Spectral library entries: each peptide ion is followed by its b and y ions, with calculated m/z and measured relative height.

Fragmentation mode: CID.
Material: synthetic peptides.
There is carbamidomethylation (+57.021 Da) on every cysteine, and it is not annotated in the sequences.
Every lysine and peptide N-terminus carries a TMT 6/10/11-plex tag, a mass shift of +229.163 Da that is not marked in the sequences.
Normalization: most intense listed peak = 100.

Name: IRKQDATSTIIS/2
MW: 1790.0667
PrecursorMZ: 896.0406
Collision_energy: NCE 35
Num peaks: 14
343.25 1 b1
499.36 1 b2
585.87 2 b6^2
636.40 4 b7^2
679.91 7 b8^2
692.38 1 y7
730.44 48 b9^2
786.98 100 b10^2
843.52 62 b11^2
856.61 1 b3
984.67 1 b4
1099.70 11 b5
1170.74 1 b6
1572.95 1 b10

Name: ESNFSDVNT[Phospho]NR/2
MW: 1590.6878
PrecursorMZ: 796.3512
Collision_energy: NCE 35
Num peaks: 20
289.16 30 y2
359.21 20 b1
399.66 2 y6^2
446.24 5 b2
470.18 2 y3
560.29 12 b3
573.73 14 y9^2
584.22 6 y4
617.25 4 y10^2
683.29 43 y5
707.36 11 b4
885.35 4 y7
909.42 100 b6
1008.48 13 b7
1032.41 5 y8
1122.53 9 b8
1146.46 1 y9
1233.49 15 y10
1303.54 1 b9
1417.58 9 b10

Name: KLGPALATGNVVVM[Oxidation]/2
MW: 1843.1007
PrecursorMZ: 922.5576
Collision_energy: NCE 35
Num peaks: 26
364.19 2 y3
463.26 2 y4
555.38 4 b7^2
587.43 7 b1
605.90 7 b8^2
634.32 6 y6
691.43 62 b10^2
700.51 6 b2
735.37 2 y7
740.97 77 b11^2
757.53 5 b3
790.50 100 b12^2
806.41 2 y8
840.03 64 b13^2
854.59 1 b4
925.62 4 b5
1038.71 10 b6
1087.58 1 y11
1109.74 12 b7
1144.60 2 y12
1210.79 6 b8
1257.69 1 y13
1267.81 2 b9
1381.86 4 b10
1480.93 8 b11
1579.99 7 b12